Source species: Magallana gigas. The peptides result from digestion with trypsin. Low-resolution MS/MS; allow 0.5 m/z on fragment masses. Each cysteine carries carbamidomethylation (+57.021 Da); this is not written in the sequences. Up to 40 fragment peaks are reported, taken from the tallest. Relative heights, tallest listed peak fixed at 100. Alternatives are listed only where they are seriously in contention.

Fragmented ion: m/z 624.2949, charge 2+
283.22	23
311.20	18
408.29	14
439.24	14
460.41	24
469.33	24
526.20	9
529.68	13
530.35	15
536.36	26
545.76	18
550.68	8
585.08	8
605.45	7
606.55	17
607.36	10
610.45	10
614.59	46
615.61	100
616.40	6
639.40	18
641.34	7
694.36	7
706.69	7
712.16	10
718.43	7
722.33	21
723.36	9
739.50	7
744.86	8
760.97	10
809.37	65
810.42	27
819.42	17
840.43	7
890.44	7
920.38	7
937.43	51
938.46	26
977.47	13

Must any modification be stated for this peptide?
No modifications to list.

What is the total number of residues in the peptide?
Residue count: 9.

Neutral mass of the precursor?
1246.575 Da, the result of (m/z minus 1.00728) times 2.

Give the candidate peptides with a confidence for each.
1. FYQSWQNFK (prob. 99%)

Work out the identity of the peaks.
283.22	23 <a2>
311.20	18 <b2>
408.29	14 <y3>
439.24	14 <b3>
460.41	24 <y7-H2O²⁺>
469.33	24 <y7²⁺>
526.20	9 <b4>
529.68	13 <none>
530.35	15 <none>
536.36	26 <y4>
545.76	18 <none>
550.68	8 <y8²⁺>
585.08	8 <none>
605.45	7 <none>
606.55	17 <none>
607.36	10 <none>
610.45	10 <none>
614.59	46 <none>
615.61	100 <precursor-H2O²⁺>
616.40	6 <none>
639.40	18 <none>
641.34	7 <none>
694.36	7 <b5-H2O>
706.69	7 <none>
712.16	10 <none>
718.43	7 <none>
722.33	21 <y5>
723.36	9 <y5+i>
739.50	7 <none>
744.86	8 <none>
760.97	10 <none>
809.37	65 <y6>
810.42	27 <y6+i>
819.42	17 <none>
840.43	7 <b6>
890.44	7 <none>
920.38	7 <y7-NH3>
937.43	51 <y7>
938.46	26 <y7+i>
977.47	13 <none>

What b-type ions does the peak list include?
b2, b3, b4 and b6.